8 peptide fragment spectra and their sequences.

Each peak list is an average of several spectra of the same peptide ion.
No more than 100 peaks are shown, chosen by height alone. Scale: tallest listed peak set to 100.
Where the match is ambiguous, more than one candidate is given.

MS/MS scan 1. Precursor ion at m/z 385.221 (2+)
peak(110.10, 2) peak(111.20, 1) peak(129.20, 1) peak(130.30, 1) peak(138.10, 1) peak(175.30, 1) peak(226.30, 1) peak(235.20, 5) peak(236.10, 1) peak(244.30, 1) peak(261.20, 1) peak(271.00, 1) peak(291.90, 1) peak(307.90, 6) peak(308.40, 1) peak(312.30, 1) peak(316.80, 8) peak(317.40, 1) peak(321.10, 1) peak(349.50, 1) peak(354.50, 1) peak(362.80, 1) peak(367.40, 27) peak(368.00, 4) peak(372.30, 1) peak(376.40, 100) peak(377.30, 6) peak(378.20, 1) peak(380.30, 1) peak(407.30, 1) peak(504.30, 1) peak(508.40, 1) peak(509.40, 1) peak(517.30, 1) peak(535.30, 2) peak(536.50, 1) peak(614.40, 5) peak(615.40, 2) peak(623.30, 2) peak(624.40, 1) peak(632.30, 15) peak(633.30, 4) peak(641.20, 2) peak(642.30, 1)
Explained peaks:
  535.30 y5
  632.30 y6 +P
  316.80 y6++
  235.20 b2 +HP
  614.40 y6-H2O
  376.40 precursor-H2O++
  615.40 y6-H2O isotope
  633.30 y6 isotope
Best match: HPGAFLK
Match confidence: firm
Not ruled out: nothing close
Formula: C37H56N10O8; Matched intensity: 68%; From protein: Shikimate transporter (shiA, P76350); Protein's organism: Escherichia coli

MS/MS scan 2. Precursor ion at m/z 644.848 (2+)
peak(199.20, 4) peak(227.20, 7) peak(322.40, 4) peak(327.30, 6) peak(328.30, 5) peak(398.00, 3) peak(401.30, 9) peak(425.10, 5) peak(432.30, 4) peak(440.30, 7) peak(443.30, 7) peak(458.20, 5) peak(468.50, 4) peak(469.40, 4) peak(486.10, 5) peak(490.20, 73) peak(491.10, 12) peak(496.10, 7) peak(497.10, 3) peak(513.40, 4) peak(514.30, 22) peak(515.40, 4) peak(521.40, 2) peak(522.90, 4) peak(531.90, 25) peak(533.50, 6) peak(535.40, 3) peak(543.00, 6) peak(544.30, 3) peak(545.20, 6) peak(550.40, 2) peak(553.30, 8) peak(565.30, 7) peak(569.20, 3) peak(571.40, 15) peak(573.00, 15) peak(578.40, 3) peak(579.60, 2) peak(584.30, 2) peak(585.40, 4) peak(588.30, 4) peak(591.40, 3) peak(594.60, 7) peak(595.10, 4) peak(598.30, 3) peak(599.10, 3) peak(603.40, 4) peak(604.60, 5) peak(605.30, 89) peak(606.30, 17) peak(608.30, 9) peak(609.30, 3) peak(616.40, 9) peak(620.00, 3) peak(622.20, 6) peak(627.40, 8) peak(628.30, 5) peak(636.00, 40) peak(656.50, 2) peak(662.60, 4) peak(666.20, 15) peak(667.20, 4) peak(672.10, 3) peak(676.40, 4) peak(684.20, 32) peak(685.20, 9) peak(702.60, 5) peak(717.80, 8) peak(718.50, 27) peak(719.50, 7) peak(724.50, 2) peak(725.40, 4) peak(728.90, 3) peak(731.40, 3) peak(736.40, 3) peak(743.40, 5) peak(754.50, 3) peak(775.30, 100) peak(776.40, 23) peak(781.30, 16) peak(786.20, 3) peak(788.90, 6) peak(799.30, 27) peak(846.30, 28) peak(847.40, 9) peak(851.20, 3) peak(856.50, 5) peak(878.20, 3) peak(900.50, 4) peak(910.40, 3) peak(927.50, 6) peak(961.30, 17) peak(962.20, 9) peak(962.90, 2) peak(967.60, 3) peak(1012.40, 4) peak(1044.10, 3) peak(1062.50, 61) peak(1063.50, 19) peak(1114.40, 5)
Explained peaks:
  490.20 y4
  605.30 y5 +D
  718.50 y6 +I
  775.30 y7 +G
  846.30 y8 +A
  961.30 y9 +D
  1062.50 y10 +T
  531.90 y10++
  227.20 b2 +LI
  443.30 b4 +TD
  514.30 b5 +A
  571.40 b6 +G
  684.20 b7 +I
  799.30 b8 +D
  1114.40 b11 +PAF
  425.10 b4-H2O
  553.30 b6-H2O
  666.20 b7-H2O
  781.30 b8-H2O
  199.20 a2
  636.00 precursor-H2O++
  491.10 y4 isotope
  515.40 b5 isotope
  606.30 y5 isotope
  667.20 b7-H2O isotope
  685.20 b7 isotope
  719.50 y6 isotope
  776.40 y7 isotope
  847.40 y8 isotope
  962.20 y9 isotope
  1063.50 y10 isotope
Best match: LITDAGIDPAFR
Match confidence: firm
Not ruled out: nothing close
Formula: C58H93N15O18; Matched intensity: 70%; From protein: Glucitol operon repressor (srlR, P15082); Protein's organism: Escherichia coli

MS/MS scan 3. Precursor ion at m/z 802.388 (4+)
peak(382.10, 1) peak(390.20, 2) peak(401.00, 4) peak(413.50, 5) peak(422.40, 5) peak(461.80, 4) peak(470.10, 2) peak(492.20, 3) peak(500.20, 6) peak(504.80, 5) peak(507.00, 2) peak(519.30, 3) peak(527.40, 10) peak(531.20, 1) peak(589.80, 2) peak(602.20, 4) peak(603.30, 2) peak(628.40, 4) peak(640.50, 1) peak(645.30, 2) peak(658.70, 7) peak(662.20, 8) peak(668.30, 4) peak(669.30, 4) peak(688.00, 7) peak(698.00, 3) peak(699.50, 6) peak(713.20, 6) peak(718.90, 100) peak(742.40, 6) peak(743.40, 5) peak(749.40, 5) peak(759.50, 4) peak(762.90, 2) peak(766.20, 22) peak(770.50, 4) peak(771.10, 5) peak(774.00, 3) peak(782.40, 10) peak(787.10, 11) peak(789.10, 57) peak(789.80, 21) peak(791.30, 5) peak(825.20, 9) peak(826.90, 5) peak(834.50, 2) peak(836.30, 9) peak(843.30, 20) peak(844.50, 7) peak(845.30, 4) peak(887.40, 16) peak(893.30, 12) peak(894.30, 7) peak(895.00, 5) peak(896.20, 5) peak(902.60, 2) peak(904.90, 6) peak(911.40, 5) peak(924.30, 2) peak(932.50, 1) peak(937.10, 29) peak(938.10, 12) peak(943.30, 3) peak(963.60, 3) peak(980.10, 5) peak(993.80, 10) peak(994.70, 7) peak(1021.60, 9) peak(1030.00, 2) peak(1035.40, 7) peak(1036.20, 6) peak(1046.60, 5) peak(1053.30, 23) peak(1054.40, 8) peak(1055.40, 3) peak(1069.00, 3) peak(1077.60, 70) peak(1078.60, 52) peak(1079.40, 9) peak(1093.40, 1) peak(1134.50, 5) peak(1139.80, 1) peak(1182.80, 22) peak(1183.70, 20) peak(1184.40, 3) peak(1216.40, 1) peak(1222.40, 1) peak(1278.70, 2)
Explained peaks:
  782.40 y6
  911.40 y7 +E
  836.30 y14++
  937.10 y16++ +SD
  993.80 y17++ +I
  1077.60 y19++ +PA
  1182.80 y21++ +PL
  789.10 y21+++
  742.40 b6
  843.30 b7 +T
  1053.30 b9 +PL
  527.40 b9++
  766.20 b21+++
  825.20 b7-H2O
  718.90 y19+++ or y12++
  893.30 y15++ or y7-H2O
  1054.40 b9 isotope
Best match: HVYVENTPLPAISDM[Oxidation]SIGHAM[Oxidation]EFFNNLK
Match confidence: good
Not ruled out: nothing close
Formula: C143H216N36O44S2; Matched intensity: 52%; From protein: UvrABC system protein A (uvrA, P0A698); Protein's organism: Escherichia coli

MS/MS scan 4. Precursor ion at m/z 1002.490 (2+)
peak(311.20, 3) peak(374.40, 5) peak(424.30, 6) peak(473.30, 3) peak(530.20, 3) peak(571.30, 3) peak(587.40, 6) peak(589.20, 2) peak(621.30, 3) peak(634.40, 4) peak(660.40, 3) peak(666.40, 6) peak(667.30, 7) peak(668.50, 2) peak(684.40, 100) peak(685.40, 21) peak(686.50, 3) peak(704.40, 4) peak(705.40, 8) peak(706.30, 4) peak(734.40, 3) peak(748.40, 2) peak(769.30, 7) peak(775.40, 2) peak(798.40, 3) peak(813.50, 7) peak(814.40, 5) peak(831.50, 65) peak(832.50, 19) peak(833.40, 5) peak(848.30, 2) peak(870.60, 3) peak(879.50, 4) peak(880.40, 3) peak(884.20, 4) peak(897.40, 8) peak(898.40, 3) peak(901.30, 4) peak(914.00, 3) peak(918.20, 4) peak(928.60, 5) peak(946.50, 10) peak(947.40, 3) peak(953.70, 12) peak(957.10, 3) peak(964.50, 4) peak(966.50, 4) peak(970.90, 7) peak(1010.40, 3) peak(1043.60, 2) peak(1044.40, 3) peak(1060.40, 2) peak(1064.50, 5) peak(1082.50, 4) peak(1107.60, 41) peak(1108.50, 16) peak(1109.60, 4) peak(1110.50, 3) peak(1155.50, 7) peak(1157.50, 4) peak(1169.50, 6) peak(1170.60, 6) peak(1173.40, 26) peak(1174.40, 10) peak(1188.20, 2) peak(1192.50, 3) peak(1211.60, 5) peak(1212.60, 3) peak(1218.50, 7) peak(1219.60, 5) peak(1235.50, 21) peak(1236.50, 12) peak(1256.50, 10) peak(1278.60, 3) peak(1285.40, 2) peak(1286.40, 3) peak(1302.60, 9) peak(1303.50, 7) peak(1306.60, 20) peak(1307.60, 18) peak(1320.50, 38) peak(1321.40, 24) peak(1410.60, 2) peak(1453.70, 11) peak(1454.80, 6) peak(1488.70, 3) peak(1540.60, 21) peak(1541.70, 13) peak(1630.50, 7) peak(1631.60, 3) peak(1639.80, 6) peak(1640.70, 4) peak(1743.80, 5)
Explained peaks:
  473.30 y4
  530.20 y5 +G
  587.40 y6 +G
  684.40 y7 +P
  831.50 y8 +F
  1107.60 y10 +LY
  1235.50 y11 +Q
  1306.60 y12 +A
  1453.70 y13 +F
  1540.60 y14 +S
  1639.80 y15 +V
  769.30 b7
  897.40 b8 +Q
  1010.40 b9 +L
  1173.40 b10 +Y
  1320.50 b11 +F
  1743.80 b16
  666.40 y7-H2O
  667.30 y7-NH3
  1218.50 y11-NH3
  1155.50 b10-H2O
  1302.60 b11-H2O
  685.40 y7 isotope
  832.50 y8 isotope
  898.40 b8 isotope
  1108.50 y10 isotope
  1174.40 b10 isotope
  1219.60 y11-NH3 isotope
  1236.50 y11 isotope
  1307.60 y12 isotope
  1321.40 b11 isotope
  1454.80 y13 isotope
  1541.70 y14 isotope
  1640.70 y15 isotope
Best match: M[Oxidation]GC[Carbamidomethyl]VSFAQLYFPGGVINK
Match confidence: firm
Not ruled out: nothing close
Formula: C91H138N22O25S2; Matched intensity: 70%; From protein: Exopolyphosphatase (ppx, P0AFL6); Protein's organism: Escherichia coli

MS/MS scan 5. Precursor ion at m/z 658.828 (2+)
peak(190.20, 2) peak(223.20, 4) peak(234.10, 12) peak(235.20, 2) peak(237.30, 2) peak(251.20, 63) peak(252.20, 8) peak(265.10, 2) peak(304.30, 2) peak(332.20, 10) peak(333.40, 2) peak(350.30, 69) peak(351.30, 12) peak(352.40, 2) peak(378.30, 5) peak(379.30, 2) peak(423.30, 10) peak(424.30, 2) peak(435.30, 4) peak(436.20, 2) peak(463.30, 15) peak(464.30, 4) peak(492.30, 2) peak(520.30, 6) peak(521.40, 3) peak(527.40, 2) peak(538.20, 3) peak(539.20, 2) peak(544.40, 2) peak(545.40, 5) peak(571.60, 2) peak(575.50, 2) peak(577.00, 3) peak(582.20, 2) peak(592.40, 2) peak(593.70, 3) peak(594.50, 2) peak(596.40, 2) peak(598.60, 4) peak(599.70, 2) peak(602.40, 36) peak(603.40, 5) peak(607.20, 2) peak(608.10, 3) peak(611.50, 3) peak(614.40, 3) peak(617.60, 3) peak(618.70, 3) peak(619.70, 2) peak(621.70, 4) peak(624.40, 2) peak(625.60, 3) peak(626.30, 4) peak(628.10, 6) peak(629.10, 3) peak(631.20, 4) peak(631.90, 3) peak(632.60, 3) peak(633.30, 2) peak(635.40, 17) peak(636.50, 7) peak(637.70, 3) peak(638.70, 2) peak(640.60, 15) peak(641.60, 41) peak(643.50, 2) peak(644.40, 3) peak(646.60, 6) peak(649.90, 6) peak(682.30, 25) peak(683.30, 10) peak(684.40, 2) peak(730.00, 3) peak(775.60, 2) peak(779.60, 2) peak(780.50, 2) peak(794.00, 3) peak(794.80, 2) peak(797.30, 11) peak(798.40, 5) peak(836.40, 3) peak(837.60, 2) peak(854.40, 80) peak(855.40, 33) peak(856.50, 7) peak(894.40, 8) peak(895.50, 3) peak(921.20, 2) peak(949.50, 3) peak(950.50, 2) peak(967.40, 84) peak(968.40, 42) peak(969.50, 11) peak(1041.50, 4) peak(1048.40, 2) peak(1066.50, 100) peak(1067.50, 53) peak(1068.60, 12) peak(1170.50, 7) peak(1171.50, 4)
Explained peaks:
  423.30 y3 +FEK
  538.20 y4 +D
  682.30 y6 +GS
  797.30 y7 +D
  854.40 y8 +G
  967.40 y9 +L
  1066.50 y10 +V
  602.40 y11++ +H
  251.20 b2 +LH
  350.30 b3 +V
  463.30 b4 +L
  520.30 b5 +G
  635.40 b6 +D
  894.40 b9 +GSD
  1041.50 b10 +F
  1170.50 b11 +E
  836.40 y8-H2O
  949.50 y9-H2O
  1048.40 y10-H2O
  234.10 b2-NH3
  332.20 b3-H2O
  223.20 a2
  435.30 a4
  492.30 a5
  351.30 b3 isotope
  424.30 y3 isotope
  464.30 b4 isotope
  521.40 b5 isotope
  636.50 b6 isotope
  683.30 y6 isotope
  798.40 y7 isotope
  837.60 y8-H2O isotope
  855.40 y8 isotope
  895.50 b9 isotope
  968.40 y9 isotope
  1067.50 y10 isotope
  1171.50 b11 isotope
Best match: LHVLGDGSDFEK
Match confidence: firm
Not ruled out: nothing close
Formula: C58H89N15O20; Matched intensity: 75%; From protein: Lipopolysaccharide 1,6-galactosyltransferase (waaB, P27127); Protein's organism: Escherichia coli

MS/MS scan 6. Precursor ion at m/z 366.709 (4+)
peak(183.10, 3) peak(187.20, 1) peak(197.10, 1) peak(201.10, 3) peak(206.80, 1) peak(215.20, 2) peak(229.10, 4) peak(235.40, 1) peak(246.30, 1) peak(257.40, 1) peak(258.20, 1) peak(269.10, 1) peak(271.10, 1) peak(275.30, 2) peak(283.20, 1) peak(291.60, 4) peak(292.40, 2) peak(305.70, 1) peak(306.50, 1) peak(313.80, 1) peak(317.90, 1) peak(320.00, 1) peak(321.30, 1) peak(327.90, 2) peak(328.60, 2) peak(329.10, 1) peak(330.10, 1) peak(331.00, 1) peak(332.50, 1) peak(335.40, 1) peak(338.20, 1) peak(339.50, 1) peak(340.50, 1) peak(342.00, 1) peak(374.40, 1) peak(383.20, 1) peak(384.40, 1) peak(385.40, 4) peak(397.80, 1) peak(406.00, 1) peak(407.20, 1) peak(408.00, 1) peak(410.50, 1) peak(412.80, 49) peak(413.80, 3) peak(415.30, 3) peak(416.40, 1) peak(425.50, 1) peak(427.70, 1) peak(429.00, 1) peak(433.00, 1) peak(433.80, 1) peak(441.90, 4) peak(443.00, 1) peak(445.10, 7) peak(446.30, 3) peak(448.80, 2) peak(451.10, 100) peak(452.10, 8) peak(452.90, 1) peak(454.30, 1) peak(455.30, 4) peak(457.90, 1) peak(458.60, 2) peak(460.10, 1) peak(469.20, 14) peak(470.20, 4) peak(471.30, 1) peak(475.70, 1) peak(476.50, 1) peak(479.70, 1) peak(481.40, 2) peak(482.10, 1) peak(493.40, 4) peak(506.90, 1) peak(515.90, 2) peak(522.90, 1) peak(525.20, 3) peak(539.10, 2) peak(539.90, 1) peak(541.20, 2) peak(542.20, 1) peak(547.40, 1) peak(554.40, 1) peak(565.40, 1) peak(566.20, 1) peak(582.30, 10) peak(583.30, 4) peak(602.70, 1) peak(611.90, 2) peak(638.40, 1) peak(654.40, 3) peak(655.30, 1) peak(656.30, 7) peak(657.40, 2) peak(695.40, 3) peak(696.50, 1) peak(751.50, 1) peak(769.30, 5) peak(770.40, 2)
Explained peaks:
  469.20 y4
  582.30 y5 +I
  291.60 y5++
  695.40 y6 +I
  412.80 y11+++
  451.10 y12+++ +D
  229.10 b2 +LD
  769.30 b7
  385.40 b7++
  441.90 b8++ +I
  201.10 a2
  470.20 y4 isotope
  583.30 y5 isotope
  696.50 y6 isotope
  770.40 b7 isotope
Best match: LDGRPVMIIGHQK
Match confidence: firm
Not ruled out: nothing close
Formula: C64H110N20O17S; Matched intensity: 63%; From protein: Acetyl-coenzyme A carboxylase carboxyl transferase subunit alpha (accA, P0ABD5); Protein's organism: Escherichia coli

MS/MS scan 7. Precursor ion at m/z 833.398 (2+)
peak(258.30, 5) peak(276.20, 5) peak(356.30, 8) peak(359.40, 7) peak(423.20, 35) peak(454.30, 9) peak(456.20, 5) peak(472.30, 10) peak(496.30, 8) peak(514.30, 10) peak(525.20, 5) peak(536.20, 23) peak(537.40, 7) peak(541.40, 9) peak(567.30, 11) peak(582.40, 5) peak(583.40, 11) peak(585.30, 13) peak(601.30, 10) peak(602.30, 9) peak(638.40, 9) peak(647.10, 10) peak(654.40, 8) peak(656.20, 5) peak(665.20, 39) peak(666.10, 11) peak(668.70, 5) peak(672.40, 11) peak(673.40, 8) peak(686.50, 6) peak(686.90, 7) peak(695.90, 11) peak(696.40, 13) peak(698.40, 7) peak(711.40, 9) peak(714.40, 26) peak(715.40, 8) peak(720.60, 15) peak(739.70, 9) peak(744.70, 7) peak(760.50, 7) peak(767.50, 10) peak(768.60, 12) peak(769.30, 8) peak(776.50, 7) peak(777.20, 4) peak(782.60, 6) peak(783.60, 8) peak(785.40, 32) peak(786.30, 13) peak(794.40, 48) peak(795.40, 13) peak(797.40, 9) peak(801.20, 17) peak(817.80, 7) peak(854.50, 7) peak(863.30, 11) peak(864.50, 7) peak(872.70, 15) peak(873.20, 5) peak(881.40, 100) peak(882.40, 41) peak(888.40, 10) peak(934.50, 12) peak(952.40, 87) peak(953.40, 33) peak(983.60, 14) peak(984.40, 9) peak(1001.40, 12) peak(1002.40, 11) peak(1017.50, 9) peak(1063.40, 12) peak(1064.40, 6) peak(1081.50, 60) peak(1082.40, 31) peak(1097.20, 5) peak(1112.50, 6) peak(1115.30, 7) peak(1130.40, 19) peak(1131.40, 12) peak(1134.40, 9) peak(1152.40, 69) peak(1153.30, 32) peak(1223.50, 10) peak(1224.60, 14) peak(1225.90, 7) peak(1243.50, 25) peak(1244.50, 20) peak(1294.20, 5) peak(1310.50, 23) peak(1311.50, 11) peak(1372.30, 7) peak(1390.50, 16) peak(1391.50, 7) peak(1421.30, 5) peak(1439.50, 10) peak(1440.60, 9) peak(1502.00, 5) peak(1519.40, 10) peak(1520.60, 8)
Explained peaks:
  276.20 y2 +EK
  423.20 y3 +M[Oxidation]
  536.20 y4 +L
  665.20 y5 +E
  794.40 y6 +E
  881.40 y7 +S
  952.40 y8 +A
  1081.50 y9 +E
  541.40 y9++
  1152.40 y10 +A
  1223.50 y11 +A
  1310.50 y12 +S
  1439.50 y13 +E
  720.60 y13++
  356.30 b3 +LIE
  514.30 b5 +SA
  585.30 b6 +A
  714.40 b7 +E
  785.40 b8 +A
  1001.40 b10 +SE
  1130.40 b11 +E
  1243.50 b12 +L
  1390.50 b13 +M[Oxidation]
  863.30 y7-H2O
  1063.40 y9-H2O
  1134.40 y10-H2O
  496.30 b5-H2O
  567.30 b6-H2O
  696.40 b7-H2O
  767.50 b8-H2O
  854.50 b9-H2O
  1112.50 b11-H2O
  666.10 y5 isotope
  715.40 b7 isotope
  786.30 b8 isotope
  795.40 y6 isotope
  882.40 y7 isotope
  953.40 y8 isotope
  1082.40 y9 isotope
  1131.40 b11 isotope
  1153.30 y10 isotope
  1244.50 b12 isotope
  1311.50 y12 isotope
  1391.50 b13 isotope
  1440.60 y13 isotope
Best match: LIESAAEASEELM[Oxidation]EK
Match confidence: firm
Not ruled out: nothing close
Formula: C69H116N16O29S; Matched intensity: 70%; From protein: Elongation factor G (fusA, P0A6M8); Protein's organism: Escherichia coli

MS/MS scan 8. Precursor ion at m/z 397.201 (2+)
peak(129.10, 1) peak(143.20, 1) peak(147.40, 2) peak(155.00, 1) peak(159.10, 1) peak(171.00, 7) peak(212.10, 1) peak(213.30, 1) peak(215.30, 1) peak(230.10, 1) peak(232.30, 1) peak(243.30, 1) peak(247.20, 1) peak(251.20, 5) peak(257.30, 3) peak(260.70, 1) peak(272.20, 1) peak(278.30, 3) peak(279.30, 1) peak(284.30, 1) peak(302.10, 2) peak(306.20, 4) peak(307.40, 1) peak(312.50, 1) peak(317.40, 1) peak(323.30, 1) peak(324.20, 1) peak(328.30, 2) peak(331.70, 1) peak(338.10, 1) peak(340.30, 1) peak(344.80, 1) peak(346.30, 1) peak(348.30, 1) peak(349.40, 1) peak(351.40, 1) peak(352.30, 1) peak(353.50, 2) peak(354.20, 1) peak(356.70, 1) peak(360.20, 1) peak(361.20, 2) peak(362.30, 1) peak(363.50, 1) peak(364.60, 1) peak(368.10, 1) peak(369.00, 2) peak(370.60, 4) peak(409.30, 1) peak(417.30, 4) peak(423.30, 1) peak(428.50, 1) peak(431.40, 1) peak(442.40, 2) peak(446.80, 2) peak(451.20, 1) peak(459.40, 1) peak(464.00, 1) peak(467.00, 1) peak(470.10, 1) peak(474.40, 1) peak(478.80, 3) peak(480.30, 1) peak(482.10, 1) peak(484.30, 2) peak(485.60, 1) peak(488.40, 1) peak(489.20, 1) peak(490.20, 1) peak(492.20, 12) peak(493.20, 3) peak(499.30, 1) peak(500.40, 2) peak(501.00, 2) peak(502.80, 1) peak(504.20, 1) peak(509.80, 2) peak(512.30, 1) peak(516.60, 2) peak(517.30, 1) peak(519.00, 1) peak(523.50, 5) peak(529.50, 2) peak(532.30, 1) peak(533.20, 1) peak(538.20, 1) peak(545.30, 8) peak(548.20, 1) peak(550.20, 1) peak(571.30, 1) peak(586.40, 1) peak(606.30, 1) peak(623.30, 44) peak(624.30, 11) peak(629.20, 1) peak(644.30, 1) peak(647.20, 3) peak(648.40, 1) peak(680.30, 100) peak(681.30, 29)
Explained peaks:
  278.30 y2 +MK
  492.20 y4 +DV
  623.30 y5 +M
  680.30 y6 +G
  171.00 b2 +IG
  302.10 b3 +M
  417.30 b4 +D
  647.20 b6 +VM
  493.20 y4 isotope
  624.30 y5 isotope
  681.30 y6 isotope
Best match: IGMDVMK
Match confidence: firm
Not ruled out: nothing close
Formula: C33H60N8O10S2; Matched intensity: 63%; From protein: Inner membrane protein YfdC (yfdC, P37327); Protein's organism: Escherichia coli

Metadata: The material is from Escherichia coli. Peptides were fragmented with CID. Fragment m/z values are accurate only to about 0.5.